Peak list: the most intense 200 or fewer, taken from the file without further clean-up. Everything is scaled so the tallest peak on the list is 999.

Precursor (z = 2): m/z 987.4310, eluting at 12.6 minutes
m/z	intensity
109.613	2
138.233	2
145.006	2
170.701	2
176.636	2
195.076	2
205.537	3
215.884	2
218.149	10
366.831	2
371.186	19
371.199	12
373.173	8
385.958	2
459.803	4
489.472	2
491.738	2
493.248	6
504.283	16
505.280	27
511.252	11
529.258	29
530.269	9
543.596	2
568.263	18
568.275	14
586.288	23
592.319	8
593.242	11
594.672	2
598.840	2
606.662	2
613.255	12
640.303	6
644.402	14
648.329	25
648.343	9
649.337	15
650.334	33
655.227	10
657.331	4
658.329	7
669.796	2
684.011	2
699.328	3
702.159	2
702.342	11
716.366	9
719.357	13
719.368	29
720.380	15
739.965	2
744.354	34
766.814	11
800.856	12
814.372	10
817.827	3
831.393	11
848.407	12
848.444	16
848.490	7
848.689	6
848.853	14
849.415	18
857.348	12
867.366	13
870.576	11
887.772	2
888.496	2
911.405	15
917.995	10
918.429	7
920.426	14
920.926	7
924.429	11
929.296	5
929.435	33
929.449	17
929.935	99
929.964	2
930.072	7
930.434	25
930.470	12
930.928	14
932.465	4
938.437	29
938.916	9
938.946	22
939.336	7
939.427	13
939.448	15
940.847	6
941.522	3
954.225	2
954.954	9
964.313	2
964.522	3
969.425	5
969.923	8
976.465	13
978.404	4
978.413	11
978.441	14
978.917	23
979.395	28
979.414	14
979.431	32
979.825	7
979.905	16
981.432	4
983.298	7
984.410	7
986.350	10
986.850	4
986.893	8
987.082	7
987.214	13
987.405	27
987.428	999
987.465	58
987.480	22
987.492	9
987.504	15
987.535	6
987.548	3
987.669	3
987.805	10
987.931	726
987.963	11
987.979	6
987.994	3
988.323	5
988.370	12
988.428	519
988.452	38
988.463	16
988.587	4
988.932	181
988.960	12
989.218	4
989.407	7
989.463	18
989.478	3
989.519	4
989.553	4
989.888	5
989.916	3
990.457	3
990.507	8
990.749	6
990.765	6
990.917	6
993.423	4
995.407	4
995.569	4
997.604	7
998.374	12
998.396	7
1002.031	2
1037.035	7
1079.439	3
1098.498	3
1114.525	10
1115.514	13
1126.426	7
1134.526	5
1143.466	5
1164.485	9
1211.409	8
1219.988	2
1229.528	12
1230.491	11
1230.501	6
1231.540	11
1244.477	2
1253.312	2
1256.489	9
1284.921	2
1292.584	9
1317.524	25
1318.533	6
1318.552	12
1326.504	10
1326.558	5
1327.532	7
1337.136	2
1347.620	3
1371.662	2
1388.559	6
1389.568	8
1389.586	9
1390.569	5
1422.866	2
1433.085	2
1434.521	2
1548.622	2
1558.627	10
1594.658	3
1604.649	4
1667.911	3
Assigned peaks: 218.149 y2, 504.283 y5, 648.329 y7, 719.368 y8, 848.407 y9, 976.465 y10, 1143.466 y11, 1230.501 y12, 1317.524 y13, 1388.559 y14, 766.814 y16^2, 371.186 b3, 529.258 b5, 586.288 b6, 744.354 b8, 831.393 b9, 998.374 b10, 1126.426 b11, 1326.504 b13, 702.342 y8-NH3, 1347.620 y15-H3PO4, 857.348 y18-H2O^2, 511.252 b5-H2O, 568.275 b6-H2O, 640.303 b7-NH3, 814.372 b9-NH3, 938.437 precursor-H3PO4^2, 978.413 precursor-H2O^2, 978.917 precursor-NH3^2, 987.428 precursor^2, 649.337 y7 M+1, 938.946 precursor-H3PO4^2 M+1, 939.448 precursor-H3PO4^2 M+2, 979.414 precursor-NH3^2 M+1, 1318.533 y13 M+1, 1389.568 y14 M+1, 1390.569 y14 M+2
Possible sequences:
* LEQASGASSS[Phospho]QEAGSSQAAK	55%
* LEQASGASS[Phospho]SQEAGSSQAAK	40%
Protein: tRNA-splicing endonuclease subunit Sen34 (TSEN34, Q9BSV6)
Residues: 127-146
Protein's organism: Homo sapiens
Observed mass: 1972.847 Da

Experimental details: The sample under study is from Homo sapiens. Conditions of this sample: strain: HEK293T; material: cell lysate; extract: TiO2 phosphopeptide enrichment. Digestion: trypsin.